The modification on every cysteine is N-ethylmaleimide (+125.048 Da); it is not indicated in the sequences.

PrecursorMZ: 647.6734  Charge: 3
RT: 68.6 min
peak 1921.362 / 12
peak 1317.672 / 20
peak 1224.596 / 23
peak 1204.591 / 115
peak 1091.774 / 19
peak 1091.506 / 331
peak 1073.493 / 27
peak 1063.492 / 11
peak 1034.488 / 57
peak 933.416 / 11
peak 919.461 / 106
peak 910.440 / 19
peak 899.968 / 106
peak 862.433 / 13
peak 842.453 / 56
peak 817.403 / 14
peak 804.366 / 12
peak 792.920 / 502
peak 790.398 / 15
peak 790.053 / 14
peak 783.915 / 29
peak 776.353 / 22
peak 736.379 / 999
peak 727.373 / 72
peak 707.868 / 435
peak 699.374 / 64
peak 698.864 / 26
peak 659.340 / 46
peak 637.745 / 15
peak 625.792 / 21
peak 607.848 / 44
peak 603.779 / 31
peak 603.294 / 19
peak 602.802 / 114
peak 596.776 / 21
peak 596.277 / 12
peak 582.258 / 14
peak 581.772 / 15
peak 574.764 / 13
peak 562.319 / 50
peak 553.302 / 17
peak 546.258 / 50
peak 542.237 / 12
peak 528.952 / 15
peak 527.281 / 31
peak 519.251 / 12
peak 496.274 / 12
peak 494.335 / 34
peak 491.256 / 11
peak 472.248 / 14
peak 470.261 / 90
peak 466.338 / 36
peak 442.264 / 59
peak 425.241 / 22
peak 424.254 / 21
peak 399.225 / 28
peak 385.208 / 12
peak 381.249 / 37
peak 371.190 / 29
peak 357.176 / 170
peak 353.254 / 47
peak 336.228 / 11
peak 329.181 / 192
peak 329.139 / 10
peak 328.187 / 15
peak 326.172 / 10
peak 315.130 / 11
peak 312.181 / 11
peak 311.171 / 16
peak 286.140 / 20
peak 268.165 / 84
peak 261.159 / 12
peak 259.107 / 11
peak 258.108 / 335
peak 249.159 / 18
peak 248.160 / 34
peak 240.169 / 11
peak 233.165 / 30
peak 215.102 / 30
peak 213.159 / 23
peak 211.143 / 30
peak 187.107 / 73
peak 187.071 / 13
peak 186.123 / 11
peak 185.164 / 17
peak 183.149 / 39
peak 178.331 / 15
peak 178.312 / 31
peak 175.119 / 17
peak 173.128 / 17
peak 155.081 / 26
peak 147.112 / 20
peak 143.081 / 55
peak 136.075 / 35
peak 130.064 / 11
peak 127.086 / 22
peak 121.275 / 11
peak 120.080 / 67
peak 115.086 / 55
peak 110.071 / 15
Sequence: AADVLGPLLGDGYHGTGVTK
Certainty: 99%
Other contenders: none close
Elemental formula: C86H137N23O28 | Calculated mass: 1940.0003 Da | Mass error: -1.0 ppm | Explained intensity: 83% | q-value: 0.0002
Annotated peaks: {"y1 +K": 147.112, "y2 +T": 248.160, "y6": 562.319, "y7 +H": 699.374, "y8 +Y": 862.433, "y9 +G": 919.461, "y10 +D": 1034.488, "y11 +G": 1091.506, "y11 2+": 546.258, "y12 +L": 1204.591, "y12 2+": 602.802, "y13 +L": 1317.672, "y13 2+": 659.340, "y14 2+ +P": 707.868, "y15 2+ +G": 736.379, "y16 2+ +L": 792.920, "y17 2+ +V": 842.453, "y18 2+ +D": 899.968, "b2 +AA": 143.081, "b3 +D": 258.108, "b4 +V": 357.176, "b5 +L": 470.261, "b6 +G": 527.281, "y11-H2O": 1073.493, "y14-H2O 2+": 698.864, "y15-H2O 2+": 727.373, "y16-H2O 2+": 783.915, "a2": 115.086, "a4": 329.181, "a5": 442.264, "int(GP-CO)": 127.086, "int(GP)": 155.081, "int(PL-CO)": 183.149, "int(VL-CO)": 185.164, "int(AD)": 187.071, "int(DV-CO)": 187.107, "int(PL)": 211.143, "int(VL)": 213.159, "int(DV)": 215.102, "int(LGP)": 268.165, "int(ADV)": 286.140, "int(DVL)": 328.187, "int(LGPL)": 381.249, "int(DVLG)": 385.208, "int(ADVL)": 399.225, "int(PLLGD)": 496.274, "imm H": 110.071, "imm Y": 136.075}

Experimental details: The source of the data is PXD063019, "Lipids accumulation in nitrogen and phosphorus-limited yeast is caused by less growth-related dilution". The study covers Yarrowia lipolytica and Rhodotorula toruloides. Cryomilled cells lysed in SDS, reduced, NEM-alkylated, methanol-chloroform precipitated, UPS2 spiked, LysC/trypsin digested, medium-pH reverse-phase fractionated into 24 fractions; label-free DDA on nLC-1200 with Orbitrap Fusion Lumos, 90-min gradient. Sample details: strain: IFO0880; material: cells; method: label-free data-dependent acquisition, Orbitrap Fusion Lumos. enzyme=trypsin. These are HCD spectra.